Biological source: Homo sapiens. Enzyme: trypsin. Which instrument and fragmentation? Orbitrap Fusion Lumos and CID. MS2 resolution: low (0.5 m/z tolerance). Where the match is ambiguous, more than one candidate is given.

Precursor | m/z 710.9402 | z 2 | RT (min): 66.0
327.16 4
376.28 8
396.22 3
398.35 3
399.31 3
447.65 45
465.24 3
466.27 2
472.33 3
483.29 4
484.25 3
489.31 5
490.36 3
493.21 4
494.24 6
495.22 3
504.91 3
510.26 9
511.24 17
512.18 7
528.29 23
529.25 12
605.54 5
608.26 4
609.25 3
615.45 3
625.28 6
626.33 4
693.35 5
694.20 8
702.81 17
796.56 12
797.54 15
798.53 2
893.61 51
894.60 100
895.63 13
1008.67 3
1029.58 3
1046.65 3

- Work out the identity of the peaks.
    376.28 y(1) +K[TMT6plex]
  489.31 y(2) +I
  796.56 y(5) +PPI
  893.61 y(6) +P
  447.65 y(6)++
  327.16 b(3) +VLN
  528.29 b(5) +SN
  625.28 b(6) +P
  472.33 y(2)-NH3
  396.22 b(4)-H2O
  510.26 b(5)-H2O
  511.24 b(5)-NH3
  608.26 b(6)-NH3
  702.81 precursor-NH3++
  512.18 b(5)-NH3 isotope

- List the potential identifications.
  VLNSNPPPIIK[TMT6plex] - 0.99

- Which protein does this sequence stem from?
  Nucleoporin NDC1 (NDC1, Q9BTX1), residues 318 to 328.

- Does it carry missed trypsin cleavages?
  Count: 0.